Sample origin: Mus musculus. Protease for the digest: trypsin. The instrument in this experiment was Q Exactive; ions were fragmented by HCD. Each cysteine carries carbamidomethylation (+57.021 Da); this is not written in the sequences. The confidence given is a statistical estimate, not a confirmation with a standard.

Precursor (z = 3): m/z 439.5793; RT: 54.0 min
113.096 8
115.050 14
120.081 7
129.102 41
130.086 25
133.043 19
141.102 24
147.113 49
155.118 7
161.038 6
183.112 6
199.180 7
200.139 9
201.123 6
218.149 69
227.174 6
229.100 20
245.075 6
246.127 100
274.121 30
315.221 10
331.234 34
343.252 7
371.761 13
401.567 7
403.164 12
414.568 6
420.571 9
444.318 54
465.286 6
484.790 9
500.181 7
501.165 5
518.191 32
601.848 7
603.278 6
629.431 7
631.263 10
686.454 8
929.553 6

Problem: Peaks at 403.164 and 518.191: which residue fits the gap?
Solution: The gap is 115.027, which matches aspartate (D), residue mass 115.027.

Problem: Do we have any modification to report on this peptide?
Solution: Yes, list a diglycine remnant of ubiquitin on K6.

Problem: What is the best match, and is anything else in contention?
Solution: {"CIEDLK(gg)LLAK": "99%"}

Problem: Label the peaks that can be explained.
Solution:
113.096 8 ?
115.050 14 ?
120.081 7 ?
129.102 41 y1-H2O
130.086 25 y1-NH3
133.043 19 a1
141.102 24 ?
147.113 49 y1
155.118 7 ?
161.038 6 ?
183.112 6 ?
199.180 7 int LL-CO
200.139 9 y2-H2O
201.123 6 y2-NH3
218.149 69 y2
227.174 6 int LL
229.100 20 ?
245.075 6 int ED
246.127 100 a2
274.121 30 b2
315.221 10 ?
331.234 34 y3
343.252 7 ?
371.761 13 ?
401.567 7 ?
403.164 12 b3
414.568 6 ?
420.571 9 ?
444.318 54 y4
465.286 6 ?
484.790 9 ?
500.181 7 b4-H2O
501.165 5 ?
518.191 32 b4
601.848 7 ?
603.278 6 ?
629.431 7 ?
631.263 10 ?
686.454 8 y5
929.553 6 ?

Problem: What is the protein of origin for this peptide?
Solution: ATP synthase peripheral stalk subunit b, mitochondrial (Atp5pb, Q9CQQ7), residues 239 to 248.

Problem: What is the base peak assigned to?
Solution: The signal at m/z 246.127 corresponds to a2, namely the first 2 residues (CI), charge 1+, minus CO.

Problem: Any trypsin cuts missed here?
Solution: None present.